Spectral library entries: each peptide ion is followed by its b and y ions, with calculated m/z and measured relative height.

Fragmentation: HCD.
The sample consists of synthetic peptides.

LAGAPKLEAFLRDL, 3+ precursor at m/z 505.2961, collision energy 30
185.128 (Intensität 260) "b2"
242.150 (Intensität 90) "b3"
313.187 (Intensität 30) "b4"
332.195 (Intensität 10) "y5(2+)"
403.230 (Intensität 60) "y3"
516.314 (Intensität 90) "y4"
538.335 (Intensität 30) "b6"
552.824 (Intensität 40) "y9(2+)"
601.351 (Intensität 870) "y10(2+)"
636.869 (Intensität 60) "y11(2+)"
663.382 (Intensität 120) "y5"
665.380 (Intensität 910) "y12(2+)"
691.893 (Intensität 20) "b13(2+)"
700.898 (Intensität 1000) "y13(2+)"
734.420 (Intensität 170) "y6"
851.499 (Intensität 10) "b9"
863.462 (Intensität 220) "y7"
976.546 (Intensität 270) "y8"
1104.641 (Intensität 50) "y9"
1201.694 (Intensität 30) "y10"

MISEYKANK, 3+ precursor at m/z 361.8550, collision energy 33
147.113 (Intensität 370) "y1"
230.648 (Intensität 20) "y4(2+)"
245.132 (Intensität 100) "b2"
261.156 (Intensität 430) "y2"
312.179 (Intensität 140) "y5(2+)"
332.193 (Intensität 1000) "y3"
376.701 (Intensität 20) "y6(2+)"
420.217 (Intensität 310) "y7(2+)"
460.288 (Intensität 550) "y4"
476.759 (Intensität 20) "y8(2+)"
623.351 (Intensität 700) "y5"
752.394 (Intensität 190) "y6"
823.402 (Intensität 20) "b7"
839.426 (Intensität 540) "y7"

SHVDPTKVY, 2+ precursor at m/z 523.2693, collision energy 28
182.081 (Intensität 150) "y1"
225.098 (Intensität 1000) "b2"
281.150 (Intensität 270) "y2"
324.167 (Intensität 350) "b3"
383.198 (Intensität 140) "b7(2+)"
409.245 (Intensität 70) "y3"
432.732 (Intensität 700) "b8(2+)"
439.194 (Intensität 460) "b4"
479.753 (Intensität 120) "y8(2+)"
510.292 (Intensität 10) "y4"
536.246 (Intensität 20) "b5"
607.345 (Intensität 240) "y5"
637.294 (Intensität 240) "b6"
722.372 (Intensität 120) "y6"
765.389 (Intensität 240) "b7"
821.440 (Intensität 170) "y7"
864.457 (Intensität 40) "b8"

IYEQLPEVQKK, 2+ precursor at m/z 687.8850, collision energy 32
147.113 (Intensität 50) "y1"
275.208 (Intensität 60) "y2"
277.155 (Intensität 280) "b2"
364.719 (Intensität 30) "y6(2+)"
403.266 (Intensität 60) "y3"
406.197 (Intensität 110) "b3"
485.290 (Intensität 20) "y8(2+)"
502.335 (Intensität 90) "y4"
534.256 (Intensität 180) "b4"
549.811 (Intensität 80) "y9(2+)"
631.343 (Intensität 140) "y10(2+)"
647.340 (Intensität 60) "b5"
728.430 (Intensität 1000) "y6"
841.514 (Intensität 240) "y7"
969.573 (Intensität 130) "y8"
1098.615 (Intensität 310) "y9"
1261.679 (Intensität 60) "y10"

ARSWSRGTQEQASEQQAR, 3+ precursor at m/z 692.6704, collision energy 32
175.119 (Intensität 400) "y1"
372.699 (Intensität 200) "b6(2+)"
502.273 (Intensität 400) "y4"
580.284 (Intensität 400) "b10(2+)"
644.313 (Intensität 200) "b11(2+)"
718.348 (Intensität 600) "y6"
723.348 (Intensität 200) "b13(2+)"
787.869 (Intensität 600) "b14(2+)"
788.377 (Intensität 800) "y14(2+)"
789.385 (Intensität 600) "y7"
851.898 (Intensität 400) "b15(2+)"
881.417 (Intensität 400) "y15(2+)"
915.927 (Intensität 400) "b16(2+)"
917.444 (Intensität 400) "y8"
924.933 (Intensität 1000) "y16(2+)"
951.446 (Intensität 200) "b17(2+)"

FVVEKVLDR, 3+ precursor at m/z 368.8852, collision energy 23
175.119 (Intensität 70) "y1"
247.144 (Intensität 130) "b2"
290.146 (Intensität 30) "y2"
315.700 (Intensität 110) "y5(2+)"
380.222 (Intensität 90) "y6(2+)"
403.230 (Intensität 140) "y3"
429.756 (Intensität 1000) "y7(2+)"
479.290 (Intensität 370) "y8(2+)"
502.298 (Intensität 140) "y4"
630.393 (Intensität 150) "y5"
759.436 (Intensität 60) "y6"

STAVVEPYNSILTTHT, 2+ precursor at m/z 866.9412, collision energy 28
189.087 (Intensität 30) "b2"
257.124 (Intensität 40) "y2"
260.124 (Intensität 370) "b3"
358.172 (Intensität 30) "y3"
359.193 (Intensität 590) "b4"
458.261 (Intensität 220) "b5"
459.220 (Intensität 90) "y4"
572.304 (Intensität 120) "y5"
573.793 (Intensität 140) "y10(2+)"
587.304 (Intensität 110) "b6"
638.314 (Intensität 30) "y11(2+)"
685.388 (Intensität 30) "y6"
737.383 (Intensität 20) "y13(2+)"
772.420 (Intensität 50) "y7"
886.463 (Intensität 50) "y8"
1049.526 (Intensität 30) "y9"
1146.579 (Intensität 1000) "y10"
1275.622 (Intensität 420) "y11"
1374.690 (Intensität 350) "y12"
1375.710 (Intensität 150) "b13"
1473.758 (Intensität 30) "y13"

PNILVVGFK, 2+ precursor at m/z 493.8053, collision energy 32
147.113 (Intensität 180) "y1"
212.103 (Intensität 1000) "b2"
294.181 (Intensität 120) "y2"
325.187 (Intensität 310) "b3"
351.203 (Intensität 400) "y3"
438.271 (Intensität 90) "b4"
450.271 (Intensität 440) "y4"
537.340 (Intensität 70) "b5"
549.340 (Intensität 470) "y5"
662.424 (Intensität 550) "y6"
693.429 (Intensität 20) "b7"
775.508 (Intensität 410) "y7"
889.551 (Intensität 490) "y8"

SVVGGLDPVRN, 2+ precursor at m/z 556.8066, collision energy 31
133.061 (Intensität 50) "y1"
187.108 (Intensität 670) "b2"
286.176 (Intensität 120) "b3"
289.162 (Intensität 40) "y2"
343.198 (Intensität 40) "b4"
400.219 (Intensität 20) "b5"
463.756 (Intensität 190) "y9(2+)"
485.283 (Intensität 680) "y4"
513.303 (Intensität 20) "b6"
600.310 (Intensität 340) "y5"
628.330 (Intensität 20) "b7"
713.394 (Intensität 100) "y6"
770.416 (Intensität 270) "y7"
827.437 (Intensität 1000) "y8"
926.505 (Intensität 500) "y9"

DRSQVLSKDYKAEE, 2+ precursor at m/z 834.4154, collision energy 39
148.060 (Intensität 260) "y1"
272.135 (Intensität 320) "b2"
359.167 (Intensität 390) "b3"
457.756 (Intensität 100) "b8(2+)"
476.235 (Intensität 380) "y4"
487.226 (Intensität 470) "b4"
515.270 (Intensität 650) "b9(2+)"
586.294 (Intensität 820) "b5"
596.801 (Intensität 80) "b10(2+)"
699.378 (Intensität 730) "b6"
786.410 (Intensität 460) "b7"
914.505 (Intensität 560) "b8"
1029.532 (Intensität 1000) "b9"
1192.596 (Intensität 120) "b10"

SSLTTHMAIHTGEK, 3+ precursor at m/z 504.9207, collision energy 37
147.113 (Intensität 480) "y1"
167.092 (Intensität 40) "y3(2+)"
175.071 (Intensität 430) "b2"
276.155 (Intensität 60) "y2"
286.145 (Intensität 50) "y5(2+)"
333.177 (Intensität 320) "y3"
434.225 (Intensität 790) "y4"
512.256 (Intensität 760) "y9(2+)"
540.269 (Intensität 50) "b10(2+)"
562.779 (Intensität 190) "y10(2+)"
571.283 (Intensität 740) "y5"
613.303 (Intensität 280) "y11(2+)"
627.310 (Intensität 130) "b6"
669.845 (Intensität 130) "y12(2+)"
684.367 (Intensität 300) "y6"
755.405 (Intensität 830) "y7"
758.350 (Intensität 60) "b7"
886.445 (Intensität 1000) "y8"
1023.504 (Intensität 210) "y9"
1124.552 (Intensität 50) "y10"

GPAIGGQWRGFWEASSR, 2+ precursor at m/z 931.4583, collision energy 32
155.081 (Intensität 378) "b2"
175.119 (Intensität 703) "y1"
226.119 (Intensität 946) "b3"
262.151 (Intensität 108) "y2"
339.203 (Intensität 162) "b4"
349.183 (Intensität 135) "y3"
420.220 (Intensität 1000) "y4"
549.263 (Intensität 162) "y5"
641.310 (Intensität 54) "y10(2+)"
733.850 (Intensität 54) "y12(2+)"
735.342 (Intensität 270) "y6"
762.361 (Intensität 54) "y13(2+)"
767.383 (Intensität 54) "b8"
902.948 (Intensität 54) "y16(2+)"
939.432 (Intensität 567) "y8"
1313.654 (Intensität 54) "b12"
1442.696 (Intensität 324) "b13"
1513.734 (Intensität 54) "b14"
1687.798 (Intensität 54) "b16"

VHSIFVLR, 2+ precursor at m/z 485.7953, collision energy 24
175.119 (Intensität 30) "y1"
237.135 (Intensität 610) "b2"
288.203 (Intensität 10) "y2"
324.167 (Intensität 80) "b3"
387.271 (Intensität 20) "y3"
436.261 (Intensität 590) "y7(2+)"
437.251 (Intensität 10) "b4"
534.340 (Intensität 80) "y4"
647.424 (Intensität 120) "y5"
683.388 (Intensität 10) "b6"
734.456 (Intensität 1000) "y6"
871.515 (Intensität 20) "y7"

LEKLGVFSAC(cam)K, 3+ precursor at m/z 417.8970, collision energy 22
147.113 (Intensität 40) "y1"
233.110 (Intensität 80) "y4(2+)"
243.134 (Intensität 140) "b2"
306.644 (Intensität 430) "y5(2+)"
307.143 (Intensität 230) "y2"
320.705 (Intensität 110) "b6(2+)"
356.178 (Intensität 20) "y6(2+)"
371.229 (Intensität 50) "b3"
378.181 (Intensität 220) "y3"
394.239 (Intensität 60) "b7(2+)"
437.755 (Intensität 20) "b8(2+)"
465.213 (Intensität 870) "y4"
484.313 (Intensität 20) "b4"
505.279 (Intensität 550) "y9(2+)"
541.334 (Intensität 70) "b5"
569.800 (Intensität 1000) "y10(2+)"
612.281 (Intensität 500) "y5"
640.403 (Intensität 320) "b6"
711.349 (Intensität 20) "y6"
768.371 (Intensität 100) "y7"
787.471 (Intensität 30) "b7"
881.455 (Intensität 100) "y8"